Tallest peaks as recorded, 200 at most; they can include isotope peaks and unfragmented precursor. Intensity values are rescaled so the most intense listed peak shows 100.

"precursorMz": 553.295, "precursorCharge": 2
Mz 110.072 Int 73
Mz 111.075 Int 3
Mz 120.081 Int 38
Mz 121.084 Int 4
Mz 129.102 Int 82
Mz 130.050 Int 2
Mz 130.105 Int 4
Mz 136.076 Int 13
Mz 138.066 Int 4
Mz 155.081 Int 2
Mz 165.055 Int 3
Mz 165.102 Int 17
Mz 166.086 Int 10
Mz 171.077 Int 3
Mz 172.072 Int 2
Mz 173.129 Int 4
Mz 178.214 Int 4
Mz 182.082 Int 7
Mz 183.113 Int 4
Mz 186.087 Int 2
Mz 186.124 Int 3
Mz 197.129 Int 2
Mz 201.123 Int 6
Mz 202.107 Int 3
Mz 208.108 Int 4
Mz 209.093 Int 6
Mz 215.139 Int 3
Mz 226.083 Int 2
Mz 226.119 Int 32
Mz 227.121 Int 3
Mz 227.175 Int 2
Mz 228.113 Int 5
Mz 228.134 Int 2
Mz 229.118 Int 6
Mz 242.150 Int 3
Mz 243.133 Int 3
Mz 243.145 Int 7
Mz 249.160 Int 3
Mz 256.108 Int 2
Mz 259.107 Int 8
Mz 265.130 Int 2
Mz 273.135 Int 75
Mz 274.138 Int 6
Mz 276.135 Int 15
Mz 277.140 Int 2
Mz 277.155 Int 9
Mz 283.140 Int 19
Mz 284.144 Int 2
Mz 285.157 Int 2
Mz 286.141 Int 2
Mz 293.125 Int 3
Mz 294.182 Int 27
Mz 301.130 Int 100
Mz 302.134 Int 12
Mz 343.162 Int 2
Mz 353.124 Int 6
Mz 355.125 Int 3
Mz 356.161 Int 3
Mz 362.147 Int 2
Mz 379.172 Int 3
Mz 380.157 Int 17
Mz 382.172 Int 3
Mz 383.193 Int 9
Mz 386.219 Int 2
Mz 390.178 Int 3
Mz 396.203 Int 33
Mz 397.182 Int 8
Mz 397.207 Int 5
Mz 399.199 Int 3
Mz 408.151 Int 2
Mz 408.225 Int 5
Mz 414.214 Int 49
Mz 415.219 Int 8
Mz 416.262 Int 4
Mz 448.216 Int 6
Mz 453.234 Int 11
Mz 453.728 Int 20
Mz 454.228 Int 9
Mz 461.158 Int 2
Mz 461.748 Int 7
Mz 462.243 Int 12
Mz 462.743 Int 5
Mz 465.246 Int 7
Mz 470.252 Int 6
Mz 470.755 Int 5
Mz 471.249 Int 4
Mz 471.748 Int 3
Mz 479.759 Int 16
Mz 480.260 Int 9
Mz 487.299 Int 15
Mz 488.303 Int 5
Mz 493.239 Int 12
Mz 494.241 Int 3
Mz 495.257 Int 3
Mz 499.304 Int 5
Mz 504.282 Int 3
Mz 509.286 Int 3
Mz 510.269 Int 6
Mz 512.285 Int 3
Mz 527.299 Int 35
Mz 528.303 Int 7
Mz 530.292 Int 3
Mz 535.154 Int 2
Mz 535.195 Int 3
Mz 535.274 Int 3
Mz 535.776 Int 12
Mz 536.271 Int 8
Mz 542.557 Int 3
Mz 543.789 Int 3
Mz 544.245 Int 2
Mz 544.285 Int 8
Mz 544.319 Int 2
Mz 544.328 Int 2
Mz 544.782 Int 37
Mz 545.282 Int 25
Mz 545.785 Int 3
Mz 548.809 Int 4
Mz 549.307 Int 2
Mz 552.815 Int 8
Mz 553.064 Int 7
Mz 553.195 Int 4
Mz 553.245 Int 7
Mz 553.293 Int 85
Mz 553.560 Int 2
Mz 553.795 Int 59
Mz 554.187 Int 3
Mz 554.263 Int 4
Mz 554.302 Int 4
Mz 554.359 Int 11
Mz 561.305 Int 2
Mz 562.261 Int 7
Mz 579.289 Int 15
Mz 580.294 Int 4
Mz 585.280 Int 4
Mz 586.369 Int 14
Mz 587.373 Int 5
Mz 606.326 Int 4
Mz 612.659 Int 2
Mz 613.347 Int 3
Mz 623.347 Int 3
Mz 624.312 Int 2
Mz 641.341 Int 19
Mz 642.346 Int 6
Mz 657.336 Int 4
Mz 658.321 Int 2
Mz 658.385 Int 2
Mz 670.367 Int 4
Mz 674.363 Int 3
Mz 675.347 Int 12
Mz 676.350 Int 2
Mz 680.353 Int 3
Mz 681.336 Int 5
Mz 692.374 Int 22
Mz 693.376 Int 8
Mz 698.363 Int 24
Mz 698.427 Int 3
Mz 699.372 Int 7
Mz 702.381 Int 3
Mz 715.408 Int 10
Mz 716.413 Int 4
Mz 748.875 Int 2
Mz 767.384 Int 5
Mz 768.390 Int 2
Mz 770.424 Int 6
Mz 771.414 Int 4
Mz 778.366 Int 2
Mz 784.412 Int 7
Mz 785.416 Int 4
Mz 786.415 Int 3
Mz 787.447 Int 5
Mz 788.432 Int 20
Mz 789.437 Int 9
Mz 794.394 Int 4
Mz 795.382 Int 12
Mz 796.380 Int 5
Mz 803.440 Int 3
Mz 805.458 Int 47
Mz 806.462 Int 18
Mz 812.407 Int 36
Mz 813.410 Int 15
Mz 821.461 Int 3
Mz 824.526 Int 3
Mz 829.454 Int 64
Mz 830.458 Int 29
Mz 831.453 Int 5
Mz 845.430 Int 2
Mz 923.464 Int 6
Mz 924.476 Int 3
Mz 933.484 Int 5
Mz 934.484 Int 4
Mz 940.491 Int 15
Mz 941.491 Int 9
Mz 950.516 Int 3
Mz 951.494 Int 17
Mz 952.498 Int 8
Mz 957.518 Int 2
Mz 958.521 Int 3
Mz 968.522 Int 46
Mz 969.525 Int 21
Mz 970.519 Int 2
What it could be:
- HYILNGNKF (prob. 0.99)
Theoretical neutral mass: 1104.5716 Da | Intensity explained: 60% | Cleavages seen: 8 of 8 | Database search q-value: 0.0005 | Protein match: Isovaleryl-CoA dehydrogenase, mitochondrial (IVD, P26440) | Residues: 189-197 | Species: Homo sapiens | Precursor neutral mass: 1104.575 Da
Assigned peaks:
301.13,b2
553.29,precursor^2
273.14,a2
110.07,immonium H
553.80,precursor^2+i
414.21,b3
805.46,y7
968.52,y8
120.08,immonium F
544.78,precursor-NH3^2
812.41,b7
527.30,b4
396.20,b3-H2O
294.18,y2
545.28,precursor-NH3^2+i
698.36,b6
692.37,y6
969.53,y8+i
788.43,y7-NH3
641.34,b5
806.46,y7+i
951.49,y8-NH3
579.29,y5
813.41,b7+i
136.08,immonium Y
302.13,b2+i
462.24,b8-NH3^2
795.38,b7-NH3
675.35,y6-NH3
166.09,y1
277.16,y2-NH3
789.44,y7-NH3+i
544.29,precursor-H2O^2
415.22,b3+i
952.50,y8-NH3+i
693.38,y6+i
461.75,b8-H2O^2
465.25,y4
562.26,y5-NH3
784.41,a7
528.30,b4+i
699.37,b6+i
243.15,internal NK
642.35,b5+i
274.14,a2+i
448.22,y4-NH3
397.21,b3-H2O+i
796.38,b7-NH3+i
462.74,b8-NH3^2+i
681.34,b6-NH3
408.23,y3
499.30,a4
121.08,immonium F+i
580.29,y5+i
670.37,a6
794.39,b7-H2O
554.30,precursor^2+2i
785.42,a7+i
613.35,a5
680.35,b6-H2O
111.08,immonium H+i
399.20,internal LNGN
504.28,internal YILN
786.42,a7+2i
545.79,precursor-NH3^2+2i
509.29,b4-H2O
285.16,internal LNG
676.35,y6-NH3+i
386.22,a3
172.07,internal NG
624.31,b5-NH3
227.18,internal IL
228.13,internal LN

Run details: Organism(s): Homo sapiens. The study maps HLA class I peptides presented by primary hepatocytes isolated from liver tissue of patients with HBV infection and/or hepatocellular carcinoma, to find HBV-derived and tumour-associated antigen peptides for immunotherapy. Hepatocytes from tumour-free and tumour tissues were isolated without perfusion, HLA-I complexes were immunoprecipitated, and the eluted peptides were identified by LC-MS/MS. The sample: extract: HLA-I bound peptides (immunoprecipitation). There was no protease digestion in this experiment. The peptide ions were fragmented by HCD; the mass spectrometer was Orbitrap Fusion Lumos.